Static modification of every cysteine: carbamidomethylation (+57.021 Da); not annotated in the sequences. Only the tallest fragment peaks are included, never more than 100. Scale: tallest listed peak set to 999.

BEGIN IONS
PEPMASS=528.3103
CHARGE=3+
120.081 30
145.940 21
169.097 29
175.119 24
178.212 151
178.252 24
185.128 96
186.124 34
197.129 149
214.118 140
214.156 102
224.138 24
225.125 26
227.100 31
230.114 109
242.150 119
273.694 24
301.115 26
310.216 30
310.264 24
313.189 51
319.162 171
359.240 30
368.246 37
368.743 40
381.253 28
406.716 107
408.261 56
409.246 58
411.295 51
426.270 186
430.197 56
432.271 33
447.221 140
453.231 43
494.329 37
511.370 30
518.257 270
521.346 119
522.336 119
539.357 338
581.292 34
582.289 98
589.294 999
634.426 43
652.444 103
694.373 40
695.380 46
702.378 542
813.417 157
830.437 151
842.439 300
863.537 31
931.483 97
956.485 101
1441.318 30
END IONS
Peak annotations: y3 at 319.162, y4 at 447.221, y5 at 518.257, y6 at 589.294, y7 at 702.378, y8 at 830.437, y9 at 931.483, b2 at 242.150, b3 at 313.189, b4 at 426.270, b5 at 539.357, b6 at 652.444, y4-NH3 at 430.197, y8-NH3 at 813.417, y8-H2O++ at 406.716, b2-H2O at 224.138, b2-NH3 at 225.125, b4-H2O at 408.261, b4-NH3 at 409.246, b5-H2O at 521.346, b5-NH3 at 522.336, b6-H2O at 634.426, b8-H2O at 863.537, a2 at 214.156, internal-IA at 185.128, internal-TQ at 230.114, internal-QGD at 301.115, internal-IALL at 411.295
Top hit: QIALLLTQIAAQGDK
Reliability: firm
PTMs: none
Monoisotopic mass: 1581.9090 Da
Bond coverage: 11 of 14
Protein match: Bifunctional glutamate/proline--tRNA ligase (LOC113498448, A0A7E5W0U1)
Position in protein: 1028-1042
Measured neutral mass: 1581.909 Da
Residues the ladder does not order: Q1-I2, G13-K15

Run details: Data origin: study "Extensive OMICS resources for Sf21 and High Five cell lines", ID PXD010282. Species in the dataset: Spodoptera frugiperda and Trichoplusia ni. Conditions of this sample: strain: High Five; material: cells; extract: tryptic peptides, high pH reversed-phase prefractionated; method: MaxQuant Andromeda peak list, HCD FTMS. The peptides result from digestion with trypsin. The peak lists were processed by MaxQuant, which moves fragments of known charge to their 1+ m/z.